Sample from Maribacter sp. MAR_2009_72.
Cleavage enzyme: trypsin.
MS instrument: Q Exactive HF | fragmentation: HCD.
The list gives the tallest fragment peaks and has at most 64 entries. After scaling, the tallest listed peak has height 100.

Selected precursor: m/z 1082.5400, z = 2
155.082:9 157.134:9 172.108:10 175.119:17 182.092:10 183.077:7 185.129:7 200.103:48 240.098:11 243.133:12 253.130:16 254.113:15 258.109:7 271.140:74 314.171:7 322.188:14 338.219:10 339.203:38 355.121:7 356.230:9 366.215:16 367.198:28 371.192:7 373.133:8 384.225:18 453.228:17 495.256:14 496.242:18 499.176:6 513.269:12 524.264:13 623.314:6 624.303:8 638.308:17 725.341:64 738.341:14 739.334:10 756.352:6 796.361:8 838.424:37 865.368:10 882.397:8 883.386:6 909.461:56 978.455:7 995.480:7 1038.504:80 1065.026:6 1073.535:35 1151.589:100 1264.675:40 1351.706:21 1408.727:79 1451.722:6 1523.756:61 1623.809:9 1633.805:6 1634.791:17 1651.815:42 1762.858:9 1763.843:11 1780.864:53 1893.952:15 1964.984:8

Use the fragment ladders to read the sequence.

At charge 2+, a precursor m/z of 1082.5400 gives a neutral mass of 2163.065 Da.

y ladder as read from the C-terminus, with water plus a proton (19.018) as the base:
y1 175.119: +156.101 = R
y2 322.188: +147.069 = F
y3 453.228: +131.040 = M
y4 524.264: +71.036 = A
y5 638.308: +114.044 = N
y6 725.341: +87.033 = S
y7 838.424: +113.083 = L/I
y8 909.461: +71.037 = A
y9 1038.504: +129.043 = E
y10 1151.589: +113.085 = L/I
y11 1264.675: +113.086 = L/I
y12 1351.706: +87.031 = S
y13 1408.727: +57.021 = G
y14 1523.756: +115.029 = D
y15 1651.815: +128.059 = Q
y16 1780.864: +129.049 = E
y17 1893.952: +113.088 = L/I
y18 1964.984: +71.032 = A
Remainder from the last y ion to MH+: 199.09 = a gap (could be A + Q, in either order)

In the b series, reading runs from the N-terminus and begins at a proton (1.007):
b2 200.103: +199.096 = a gap (could be A + Q, in either order)
b3 271.140: +71.037 = A
b4 384.225: +113.085 = L/I
b5 513.269: +129.044 = E
b7 756.352: +243.083 = a gap (could be D + Q, or E + N, or G + W, in either order)

From these steps alone: {199.096}ALEQDGSLLEALSNAMFR. Leu and Ile weigh the same, so both are written L.

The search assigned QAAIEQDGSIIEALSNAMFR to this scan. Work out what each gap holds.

QA weighs 199.096, for the gap of 199.096.
The whole peptide comes to 2163.063 Da, against 2163.065 measured.

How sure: firm, 99%
Peak identities: internal AI-28 at 157.134; a2 at 172.108; y1 at 175.119; b2-18 at 182.092; b2-17 at 183.077; internal AI at 185.129; b2 at 200.103; internal EQ-18 at 240.098; internal IE at 243.133; b3-18 at 253.130; b3-17 at 254.113; internal EQ at 258.109; b3 at 271.140; internal AIE at 314.171; y2 at 322.188; a4 at 356.230; b4-18 at 366.215; b4-17 at 367.198; internal IEQ at 371.192; internal EQD at 373.133; b4 at 384.225; y3 at 453.228; b5-18 at 495.256; b5-17 at 496.242; b5 at 513.269; y4 at 524.264; b6-18 at 623.314; b6-17 at 624.303; y5 at 638.308; y6 at 725.341; b7-18 at 738.341; b7-17 at 739.334; b7 at 756.352; y7 at 838.424; b9-18 at 882.397; b9-17 at 883.386; y8 at 909.461; b10-18 at 995.480; y9 at 1038.504; precursor-18^2+ at 1073.535; y10 at 1151.589; y11 at 1264.675; y12 at 1351.706; y13 at 1408.727; y14 at 1523.756; y15-18 at 1633.805; y15-17 at 1634.791; y15 at 1651.815; y16-18 at 1762.858; y16-17 at 1763.843; y16 at 1780.864; y17 at 1893.952; y18 at 1964.984